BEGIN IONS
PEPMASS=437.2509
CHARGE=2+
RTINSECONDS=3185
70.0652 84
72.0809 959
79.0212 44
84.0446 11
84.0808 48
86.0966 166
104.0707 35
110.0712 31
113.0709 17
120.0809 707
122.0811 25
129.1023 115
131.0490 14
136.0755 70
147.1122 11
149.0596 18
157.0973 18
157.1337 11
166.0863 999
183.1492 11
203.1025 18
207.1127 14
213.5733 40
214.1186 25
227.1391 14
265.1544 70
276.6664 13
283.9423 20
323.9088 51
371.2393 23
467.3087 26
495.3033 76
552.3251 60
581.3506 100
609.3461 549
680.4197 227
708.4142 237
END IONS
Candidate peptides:
1. RAGPLGGVF | 95%
Theoretical neutral mass: 872.4868 Da
Precursor mass error: +0.5 ppm
Explained intensity: 89%
Bond coverage: 4 of 8
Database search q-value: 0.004
Organism: Homo sapiens
Fragment assignments: 70.0652 imm(P), 72.0809 imm(V), 86.0966 imm(L/I), 120.0809 imm(F), 129.1023 internal GV-CO, 157.0973 internal GV, 166.0863 y_1, 214.1186 internal GGV, 265.1544 y_2, 276.6664 b_6++, 467.3087 a_5, 495.3033 b_5, 552.3251 b_6, 581.3506 a_7, 609.3461 b_7, 680.4197 a_8, 708.4142 b_8

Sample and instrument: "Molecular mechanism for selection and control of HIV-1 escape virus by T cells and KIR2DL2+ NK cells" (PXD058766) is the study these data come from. Species listed for the study: Homo sapiens and Human immunodeficiency virus 1. Sample details: strain: CD4.221-C*12:02; material: B lymphoblastoid cells; treatment: HIV-1 NL4-3 PolV472A infection; genotype: virus Pol V472A mutant; time: 3 days post infection; extract: HLA class I peptides (W6/32 immunoprecipitation); fraction: even fraction pool. The workflow contained no protease digestion step. Which instrument? Q Exactive HF.